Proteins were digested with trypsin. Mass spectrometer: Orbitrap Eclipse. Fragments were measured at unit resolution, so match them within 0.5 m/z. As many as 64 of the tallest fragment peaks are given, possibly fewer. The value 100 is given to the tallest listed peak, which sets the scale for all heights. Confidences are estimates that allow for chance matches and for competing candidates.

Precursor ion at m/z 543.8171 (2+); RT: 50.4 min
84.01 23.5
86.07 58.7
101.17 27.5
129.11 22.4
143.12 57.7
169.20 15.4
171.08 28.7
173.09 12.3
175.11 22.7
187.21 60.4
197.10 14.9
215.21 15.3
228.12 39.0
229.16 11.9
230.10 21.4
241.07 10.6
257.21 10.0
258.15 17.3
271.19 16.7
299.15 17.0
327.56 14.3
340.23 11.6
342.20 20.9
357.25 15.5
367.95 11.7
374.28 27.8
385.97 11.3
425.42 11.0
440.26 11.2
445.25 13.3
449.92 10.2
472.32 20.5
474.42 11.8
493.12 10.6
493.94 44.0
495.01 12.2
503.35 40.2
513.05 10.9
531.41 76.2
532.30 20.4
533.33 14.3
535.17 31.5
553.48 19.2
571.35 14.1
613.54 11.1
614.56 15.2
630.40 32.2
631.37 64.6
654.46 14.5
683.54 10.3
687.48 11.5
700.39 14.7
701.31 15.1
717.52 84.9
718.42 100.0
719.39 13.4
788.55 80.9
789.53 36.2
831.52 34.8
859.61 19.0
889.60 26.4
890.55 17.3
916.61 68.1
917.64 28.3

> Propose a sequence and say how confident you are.
GLGAASVGSLVR
How sure: 0.99

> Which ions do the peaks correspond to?
- 86.07: Imm-L/I
- 143.12: a2
- 171.08: b2
- 175.11: y1
- 228.12: b3
- 257.21: y2-17
- 271.19: a4
- 299.15: b4
- 342.20: a5
- 474.42: y4
- 531.41: y5
- 532.30: y5 M+1
- 535.17: precursor-18^2+
- 630.40: y6
- 700.39: b9
- 717.52: y7
- 788.55: y8
- 789.53: y8 M+1
- 859.61: y9
- 916.61: y10
- 917.64: y10 M+1

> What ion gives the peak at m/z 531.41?
m/z 531.41 represents y5, namely the last 5 residues (GSLVR), charge 1+.

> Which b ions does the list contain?
b2, b3, b4 and b9.

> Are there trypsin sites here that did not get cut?
Missed cleavages: none.

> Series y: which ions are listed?
y1, y4, y5, y6, y7, y8, y9 and y10.